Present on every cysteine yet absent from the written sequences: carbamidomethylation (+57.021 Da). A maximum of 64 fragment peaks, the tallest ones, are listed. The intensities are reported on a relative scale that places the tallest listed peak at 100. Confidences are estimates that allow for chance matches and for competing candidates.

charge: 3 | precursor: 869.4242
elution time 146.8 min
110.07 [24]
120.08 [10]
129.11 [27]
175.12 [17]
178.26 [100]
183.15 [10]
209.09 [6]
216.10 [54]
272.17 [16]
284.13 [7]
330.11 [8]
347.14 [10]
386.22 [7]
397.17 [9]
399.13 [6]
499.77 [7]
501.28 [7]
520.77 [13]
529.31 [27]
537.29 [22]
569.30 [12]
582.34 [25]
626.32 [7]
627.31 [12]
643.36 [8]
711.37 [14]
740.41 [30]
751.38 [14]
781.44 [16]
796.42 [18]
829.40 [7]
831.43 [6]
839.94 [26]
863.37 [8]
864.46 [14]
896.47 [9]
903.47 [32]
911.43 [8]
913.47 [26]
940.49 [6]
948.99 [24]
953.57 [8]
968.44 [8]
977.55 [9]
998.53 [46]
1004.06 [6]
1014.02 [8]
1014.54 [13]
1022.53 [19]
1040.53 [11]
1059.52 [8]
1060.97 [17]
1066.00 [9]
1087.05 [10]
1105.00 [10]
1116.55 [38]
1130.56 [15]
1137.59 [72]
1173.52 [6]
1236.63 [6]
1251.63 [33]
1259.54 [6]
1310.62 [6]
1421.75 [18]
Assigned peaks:
y10	1137.59
b2	216.10
y11	1251.63
y8	903.47
y7	740.41
y17++	913.47
y16++	839.94
y5	582.34
y18++	948.99
Imm-H	110.07
y19++	1022.53
y13	1421.75
y15++	796.42
y1	175.12
y2	272.17
y21++	1130.56
y13++	711.37
y9++	520.77
y10++	569.30
y9	1040.53
Imm-F	120.08
y20++	1087.05
b3	347.14
b3-NH3	330.11
y19-NH3++	1014.02
y3	386.22
y11++	626.32
y18-NH3++	940.49
y16-NH3++	831.43
Candidate: TNMSEFAFSGLGINPHYGTPVNPR
Probability: 0.99
Modified residues: none
Chemical formula: C116H172N32O35S
Error: +4.8 ppm
Intensity explained: 52%
Backbone bonds with an ion: 18 of 23
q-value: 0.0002
Observed mass: 2605.251 Da
Order not shown by the fragments: T1-N2, G10-L11, G12-I13, G18-T19, P20-V21

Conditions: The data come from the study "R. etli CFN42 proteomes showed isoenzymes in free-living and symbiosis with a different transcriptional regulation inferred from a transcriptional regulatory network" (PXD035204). The sample was prepared from Rhizobium etli CFN 42. Comparative proteomics of Rhizobium etli CFN42 grown free-living for 6 h in ammonium-succinate minimal medium versus bacteroids isolated from Phaseolus vulgaris nodules at 18 days post-inoculation. Protein profiles were used to identify condition-specific isoenzymes and to infer transcriptional regulatory networks for each state. Protein digestion was performed with trypsin. The spectra come from LTQ, and fragmentation was by HCD.